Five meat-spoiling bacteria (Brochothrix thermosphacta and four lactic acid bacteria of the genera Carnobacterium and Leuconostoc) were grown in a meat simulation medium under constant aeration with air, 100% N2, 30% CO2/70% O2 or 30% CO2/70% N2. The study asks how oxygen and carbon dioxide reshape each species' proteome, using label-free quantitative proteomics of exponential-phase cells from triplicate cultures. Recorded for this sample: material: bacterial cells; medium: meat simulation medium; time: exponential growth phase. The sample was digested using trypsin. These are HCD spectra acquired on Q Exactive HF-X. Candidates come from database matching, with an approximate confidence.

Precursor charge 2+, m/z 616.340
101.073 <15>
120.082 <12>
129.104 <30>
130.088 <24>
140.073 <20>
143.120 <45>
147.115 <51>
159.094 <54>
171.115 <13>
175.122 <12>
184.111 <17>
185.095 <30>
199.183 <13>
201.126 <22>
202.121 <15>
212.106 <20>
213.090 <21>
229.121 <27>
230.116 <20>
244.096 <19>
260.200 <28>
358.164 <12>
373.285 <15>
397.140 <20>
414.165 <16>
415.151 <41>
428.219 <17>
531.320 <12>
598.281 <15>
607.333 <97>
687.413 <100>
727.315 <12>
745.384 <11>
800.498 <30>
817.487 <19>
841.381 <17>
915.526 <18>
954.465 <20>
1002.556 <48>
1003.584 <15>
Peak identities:
| m/z | ion |
|---|---|
| 147.115 | y1 +K |
| 260.200 | y2 +I |
| 373.285 | y3 +L |
| 687.413 | y6 +ANE |
| 800.498 | y7 +I |
| 915.526 | y8 +D |
| 1002.556 | y9 +S |
| 230.116 | b2 +QT |
| 129.104 | y1-H2O |
| 130.088 | y1-NH3 |
| 212.106 | b2-H2O |
| 213.090 | b2-NH3 |
| 414.165 | b4-H2O |
| 415.151 | b4-NH3 |
| 841.381 | b8-H2O |
| 954.465 | b9-H2O |
| 101.073 | a1 |
| 202.121 | a2 |
| 607.333 | parent-H2O^2+ |
| 201.126 | internal-DI-CO |
| 229.121 | internal-DI |
| 244.096 | internal-NE |
| 428.219 | internal-IANE |
Possible peptides: {"QTSDIANELIK": 0.99}
PTMs: none; Theoretical neutral mass: 1230.6456 Da; Cleavages seen: 7 of 10; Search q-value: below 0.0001